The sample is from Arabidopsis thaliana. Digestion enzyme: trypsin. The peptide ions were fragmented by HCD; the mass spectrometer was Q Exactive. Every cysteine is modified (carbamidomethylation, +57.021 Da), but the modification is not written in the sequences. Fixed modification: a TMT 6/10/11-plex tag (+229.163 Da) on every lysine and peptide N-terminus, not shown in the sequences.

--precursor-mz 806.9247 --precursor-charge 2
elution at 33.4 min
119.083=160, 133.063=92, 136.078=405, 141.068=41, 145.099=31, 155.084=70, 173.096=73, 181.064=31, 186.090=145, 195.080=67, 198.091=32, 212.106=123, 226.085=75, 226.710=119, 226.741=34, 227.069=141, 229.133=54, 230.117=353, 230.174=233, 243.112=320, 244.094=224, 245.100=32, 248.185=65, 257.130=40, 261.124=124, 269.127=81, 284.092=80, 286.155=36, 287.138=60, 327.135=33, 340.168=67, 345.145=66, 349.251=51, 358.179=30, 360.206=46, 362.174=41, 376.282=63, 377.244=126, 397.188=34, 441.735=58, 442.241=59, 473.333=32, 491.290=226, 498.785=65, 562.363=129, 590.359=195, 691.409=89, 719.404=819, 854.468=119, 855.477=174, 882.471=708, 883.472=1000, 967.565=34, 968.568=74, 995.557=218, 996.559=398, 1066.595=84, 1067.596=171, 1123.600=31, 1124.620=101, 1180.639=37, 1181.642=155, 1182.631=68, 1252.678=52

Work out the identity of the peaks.
m/z 133.063: y1 +N
m/z 261.124: y2 +Q
m/z 362.174: y3 +T
m/z 377.244: b1 +F
m/z 491.290: b2 +N
m/z 590.359: b3 +V
m/z 719.404: b4 +E
m/z 882.471: b5 +Y
m/z 995.557: b6 +I
m/z 1066.595: b7 +A
m/z 1180.639: b9 +GG
m/z 243.112: y2-H2O
m/z 244.094: y2-NH3
m/z 345.145: y3-NH3
m/z 349.251: a1
m/z 562.363: a3
m/z 691.409: a4
m/z 854.468: a5
m/z 967.565: a6
m/z 186.090: AGG internal
m/z 212.106: GAT-H2O internal
m/z 230.117: GAT internal
m/z 257.130: AGGA internal
m/z 287.138: GGAT internal
m/z 358.179: GATQ internal
m/z 136.078: imm(Y)
m/z 230.174: intact tag
m/z 245.100: y2-NH3 isotope

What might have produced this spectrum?
#1 FNVEYIAGGATQN | 99%

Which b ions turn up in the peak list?
b1, b2, b3, b4, b5, b6, b7 and b9.

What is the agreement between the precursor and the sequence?
Theoretical m/z = 806.9121, thus error = +15.7 ppm.

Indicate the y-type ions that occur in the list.
y1, y2 and y3.